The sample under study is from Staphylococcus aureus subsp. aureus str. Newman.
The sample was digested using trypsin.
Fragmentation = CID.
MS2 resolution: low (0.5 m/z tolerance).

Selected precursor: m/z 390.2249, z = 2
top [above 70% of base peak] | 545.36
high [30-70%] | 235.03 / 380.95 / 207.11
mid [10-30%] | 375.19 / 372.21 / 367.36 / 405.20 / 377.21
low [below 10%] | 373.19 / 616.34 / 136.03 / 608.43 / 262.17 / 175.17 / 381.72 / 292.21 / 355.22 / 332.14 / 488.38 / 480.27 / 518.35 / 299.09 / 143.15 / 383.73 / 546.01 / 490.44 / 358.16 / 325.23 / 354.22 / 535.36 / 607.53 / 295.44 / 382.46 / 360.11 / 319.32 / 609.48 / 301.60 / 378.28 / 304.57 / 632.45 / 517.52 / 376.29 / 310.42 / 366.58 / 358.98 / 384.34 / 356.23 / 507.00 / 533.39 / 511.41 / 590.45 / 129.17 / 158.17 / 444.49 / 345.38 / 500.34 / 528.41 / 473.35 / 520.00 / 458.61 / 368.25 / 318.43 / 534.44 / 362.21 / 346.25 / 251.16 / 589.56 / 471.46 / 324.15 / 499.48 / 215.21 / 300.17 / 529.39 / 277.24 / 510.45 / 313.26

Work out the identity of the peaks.
175.17 -> y1, 207.11 -> a2, 235.03 -> b2, 262.17 -> y2, 292.21 -> b3, 375.19 -> y3, 376.29 -> y3 M+1, 377.21 -> a4, 380.95 -> prec-H2O++, 405.20 -> b4, 488.38 -> y4, 518.35 -> b5, 545.36 -> y5, 616.34 -> y6

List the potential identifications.
- YAGLISR, 0.99

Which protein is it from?
Arginase (arg, P60087), residues 32 to 38.

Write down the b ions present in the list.
b2, b3, b4 and b5.